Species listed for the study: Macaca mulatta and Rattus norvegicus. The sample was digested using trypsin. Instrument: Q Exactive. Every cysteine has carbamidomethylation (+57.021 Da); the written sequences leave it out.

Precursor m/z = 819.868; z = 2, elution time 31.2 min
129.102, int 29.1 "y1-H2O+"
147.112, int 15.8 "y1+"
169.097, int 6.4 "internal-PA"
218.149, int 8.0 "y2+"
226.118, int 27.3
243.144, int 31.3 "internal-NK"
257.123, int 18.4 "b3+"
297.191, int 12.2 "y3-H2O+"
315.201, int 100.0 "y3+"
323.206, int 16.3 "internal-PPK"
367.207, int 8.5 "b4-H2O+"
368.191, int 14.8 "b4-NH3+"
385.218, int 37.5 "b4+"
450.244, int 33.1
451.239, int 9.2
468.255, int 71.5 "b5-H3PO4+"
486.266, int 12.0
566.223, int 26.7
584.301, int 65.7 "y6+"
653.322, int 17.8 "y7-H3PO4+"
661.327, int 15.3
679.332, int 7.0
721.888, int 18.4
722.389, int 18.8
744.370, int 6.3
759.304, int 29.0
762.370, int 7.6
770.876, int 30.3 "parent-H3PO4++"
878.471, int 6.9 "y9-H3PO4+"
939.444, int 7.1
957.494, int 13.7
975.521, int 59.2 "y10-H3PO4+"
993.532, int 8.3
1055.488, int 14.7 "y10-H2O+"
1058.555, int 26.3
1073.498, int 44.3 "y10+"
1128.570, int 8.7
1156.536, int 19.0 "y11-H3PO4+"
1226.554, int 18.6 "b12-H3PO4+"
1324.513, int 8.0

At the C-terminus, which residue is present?
That is lysine (K).

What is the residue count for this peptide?
Number of residues: 15.

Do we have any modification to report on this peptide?
Yes; phosphorylation on T5 and phosphorylation on S9.

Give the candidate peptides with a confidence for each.
- AANKT(ph)PPKS(ph)PGDPAK (prob. 0.99)

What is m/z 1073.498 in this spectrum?
m/z 1073.498 represents y10+, namely the last 10 residues (PPKSPGDPAK), charge 1+.

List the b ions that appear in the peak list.
b3 and b4.

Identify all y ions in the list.
y1, y2, y3, y6 and y10.

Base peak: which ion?
The signal at m/z 315.201 is annotated y3+: the last 3 residues (PAK), charge 1+.